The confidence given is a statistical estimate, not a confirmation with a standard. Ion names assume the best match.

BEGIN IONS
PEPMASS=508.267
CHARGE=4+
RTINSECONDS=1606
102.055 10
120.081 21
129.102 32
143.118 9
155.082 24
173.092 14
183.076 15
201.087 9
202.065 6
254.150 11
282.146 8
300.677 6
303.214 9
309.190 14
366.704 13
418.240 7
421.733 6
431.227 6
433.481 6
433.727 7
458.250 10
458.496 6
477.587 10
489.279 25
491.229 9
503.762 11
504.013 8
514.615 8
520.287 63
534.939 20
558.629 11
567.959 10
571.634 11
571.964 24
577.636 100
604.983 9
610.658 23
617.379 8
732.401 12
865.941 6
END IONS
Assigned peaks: y2 at 303.214; y3 at 418.240; y4 at 489.279; y5 at 617.379; y5 2+ at 309.190; y6 at 732.401; y6 2+ at 366.704; y7 2+ at 431.227; y12 3+ at 520.287; y13 3+ at 558.629; y14 3+ at 577.636; y14 4+ at 433.481; y15 3+ at 610.658; b2 at 201.087; y1-H2O at 129.102; y5-NH3 2+ at 300.677; b2-H2O at 183.076; b3-H2O at 282.146; a1 at 102.055; a2 at 173.092; prec-H2O 4+ at 503.762; prec-NH3 4+ at 504.013; y14 4+ isotope at 433.727
Best match: EAVGDWRKNIEDKADRK, probability 99%
Mods: none
Calculated mass: 2029.0341 Da
Matched intensity: 68%
Bonds covered: 10 of 16
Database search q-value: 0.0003
Protein: Troponin I (B9VJM2)
Residues: 149-165
Observed mass: 2029.039 Da

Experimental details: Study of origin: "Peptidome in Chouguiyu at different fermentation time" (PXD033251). The sample under study is from Siniperca chuatsi. Recorded for this sample: material: fermented fish (Chouguiyu); treatment: spontaneous fermentation; time: 8 days fermentation; extract: peptide extract (0.01 M HCl, ethanol deproteinised). No protease was used to prepare these peptides. Precursors were fragmented using HCD; instrument: Q Exactive HF.